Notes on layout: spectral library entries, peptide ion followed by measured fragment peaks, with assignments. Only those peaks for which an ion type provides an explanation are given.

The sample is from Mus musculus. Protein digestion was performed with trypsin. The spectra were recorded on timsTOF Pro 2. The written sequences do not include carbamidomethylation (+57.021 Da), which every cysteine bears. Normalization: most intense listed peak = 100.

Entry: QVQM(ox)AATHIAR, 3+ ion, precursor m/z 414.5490
- 228.134 19.09 [b2]
- 248.651 100.00 [y4^2]
- 290.171 28.12 [y5-H2O^2]
- 359.237 80.91 [y3]
- 434.724 15.41 [y8-H2O^2]
- 479.280 37.57 [y4-NH3]
- 496.294 64.70 [y4]
- 498.757 34.69 [b9^2]
- 556.247 33.89 [b5-H2O]
- 579.330 16.43 [y5-H2O]
- 580.321 21.77 [y5-NH3]
- 597.345 95.26 [y5]
- 651.354 19.71 [y6-NH3]
- 668.384 64.45 [y6]
- 721.410 18.48 [y7-H2O]
- 739.415 79.44 [y7]
Reliability: almost certain, 99%